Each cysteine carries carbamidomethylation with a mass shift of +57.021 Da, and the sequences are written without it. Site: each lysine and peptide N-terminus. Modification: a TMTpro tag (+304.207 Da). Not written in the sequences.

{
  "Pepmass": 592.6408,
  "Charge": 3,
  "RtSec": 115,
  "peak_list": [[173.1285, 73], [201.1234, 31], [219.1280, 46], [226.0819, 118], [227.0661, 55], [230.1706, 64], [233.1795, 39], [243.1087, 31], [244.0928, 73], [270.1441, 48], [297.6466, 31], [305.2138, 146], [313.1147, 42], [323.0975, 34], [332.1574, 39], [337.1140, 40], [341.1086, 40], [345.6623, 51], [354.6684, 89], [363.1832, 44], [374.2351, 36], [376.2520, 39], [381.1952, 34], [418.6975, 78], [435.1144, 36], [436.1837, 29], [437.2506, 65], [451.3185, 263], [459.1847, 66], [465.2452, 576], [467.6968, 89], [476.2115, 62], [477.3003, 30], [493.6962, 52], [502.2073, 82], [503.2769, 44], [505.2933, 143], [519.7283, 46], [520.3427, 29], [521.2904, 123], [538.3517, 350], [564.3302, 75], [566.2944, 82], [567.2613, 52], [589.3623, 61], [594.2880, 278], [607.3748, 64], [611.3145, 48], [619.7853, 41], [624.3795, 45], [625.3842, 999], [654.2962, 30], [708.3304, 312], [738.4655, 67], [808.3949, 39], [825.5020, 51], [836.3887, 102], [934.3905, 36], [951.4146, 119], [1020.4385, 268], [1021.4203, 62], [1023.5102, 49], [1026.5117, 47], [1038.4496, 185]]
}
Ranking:
#1 CENQDSISSK, almost certain
Calculated monoisotopic mass: 1774.9017 Da; Mass error: -0.6 ppm; Cleavages seen: 9 of 9; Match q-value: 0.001; Protein match: Albumin (ALB, P02768); Organism: Homo sapiens; Cleavage: one end was not made by the enzyme; Order taken from the database: none
Peak identities:
* 173.1285 = int SI-CO
* 201.1234 = int SI
* 226.0819 = int EN-H2O
* 243.1087 = int NQ
* 244.0928 = int EN
* 305.2138 = intact tag
* 437.2506 = a1+
* 451.3185 = y1+
* 465.2452 = b1+
* 520.3427 = y2-H2O+
* 538.3517 = y2+
* 566.2944 = a2+
* 594.2880 = b2+
* 607.3748 = y3-H2O+
* 625.3842 = y3+
* 708.3304 = b3+
* 738.4655 = y4+
* 808.3949 = a4+
* 825.5020 = y5+
* 836.3887 = b4+
* 934.3905 = b5-NH3+
* 951.4146 = b5+
* 1020.4385 = b6-H2O+
* 1021.4203 = b6-NH3+
* 1038.4496 = b6+

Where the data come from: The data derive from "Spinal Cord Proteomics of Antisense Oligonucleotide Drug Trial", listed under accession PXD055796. Species: Homo sapiens. Sample details: run type: fraction series; material: spinal cord tissue; extract: high-pH reversed-phase peptide fraction; fraction: 57. Peptides were generated by digestion with trypsin. Acquisition details: instrument Orbitrap Astral, fragmentation HCD.